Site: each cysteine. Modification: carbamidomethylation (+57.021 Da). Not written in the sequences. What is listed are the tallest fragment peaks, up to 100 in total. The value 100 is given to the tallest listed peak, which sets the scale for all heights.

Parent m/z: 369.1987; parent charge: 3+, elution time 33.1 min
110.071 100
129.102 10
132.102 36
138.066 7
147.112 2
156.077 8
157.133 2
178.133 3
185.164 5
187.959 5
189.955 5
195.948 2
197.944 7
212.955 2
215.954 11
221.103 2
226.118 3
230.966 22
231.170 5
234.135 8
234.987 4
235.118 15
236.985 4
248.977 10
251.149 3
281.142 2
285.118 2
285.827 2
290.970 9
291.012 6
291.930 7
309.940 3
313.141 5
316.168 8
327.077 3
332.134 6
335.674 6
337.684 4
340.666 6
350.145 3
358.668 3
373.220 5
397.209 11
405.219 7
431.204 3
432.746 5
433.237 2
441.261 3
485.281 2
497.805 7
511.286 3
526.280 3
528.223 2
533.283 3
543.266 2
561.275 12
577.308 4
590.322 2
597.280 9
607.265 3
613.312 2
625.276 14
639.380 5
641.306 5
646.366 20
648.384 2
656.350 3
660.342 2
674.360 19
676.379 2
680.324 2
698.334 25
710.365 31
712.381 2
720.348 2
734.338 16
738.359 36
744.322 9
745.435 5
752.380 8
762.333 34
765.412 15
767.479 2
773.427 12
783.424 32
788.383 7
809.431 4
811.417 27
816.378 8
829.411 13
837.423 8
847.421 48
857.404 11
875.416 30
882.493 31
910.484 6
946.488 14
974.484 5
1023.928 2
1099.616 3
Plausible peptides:
* HPDKM[+15.9949]HLVL | 99%
Calculated monoisotopic mass: 1104.5750 Da
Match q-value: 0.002
Organism: Homo sapiens
Neutral mass: 1104.574 Da
Peak assignments:
imm. H 110.07
a7 847.42
y1 132.10
int PDKM[+15.9949]HL 738.36
b6 762.33
b7 875.42
b7-CH4SO 811.42
b6-CH4SO 698.33
a6 734.34
b2 235.12
b5 625.28
a8 946.49
b5-CH4SO 561.28
b7-H2O 857.40
b6-H2O 744.32
a5 597.28
b8-CH4SO 910.48
b3-H2O 332.13
b8 974.48
y2 231.17
b5 2+ 313.14
int KM[+15.9949]HL 526.28
b5-H2O 607.27
b3 350.15
int DKM[+15.9949]H 528.22

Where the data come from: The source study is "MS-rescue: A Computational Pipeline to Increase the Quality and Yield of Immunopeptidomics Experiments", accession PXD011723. Species sampled: Homo sapiens. Immunopeptidomics of the Jurkat T-cell leukemia line, in which HLA class I peptides were isolated after cell lysis with different detergents at concentrations above or below their critical micelle concentration. The data serve to test a computational pipeline that refines peptide-spectrum assignment using the HLA allele binding specificities of the cell line. Detergent lysis, W6/32 anti-HLA class I immunoprecipitation, acid elution, reversed-phase prefractionation pooled into two fractions (odd/even), nano-UPLC-MS/MS on Orbitrap Fusion Lumos, unspecific cleavage, label-free. Experimental condition: strain: Jurkat; material: cells; health: T-cell acute lymphoblastic leukemia; treatment: lysis with sodium deoxycholate; dose: 0.25% (w/v); extract: HLA class I immunoprecipitation (W6/32); fraction: pooled even fractions. Prep note: protease digestion skipped. Source instrument: Orbitrap Fusion Lumos.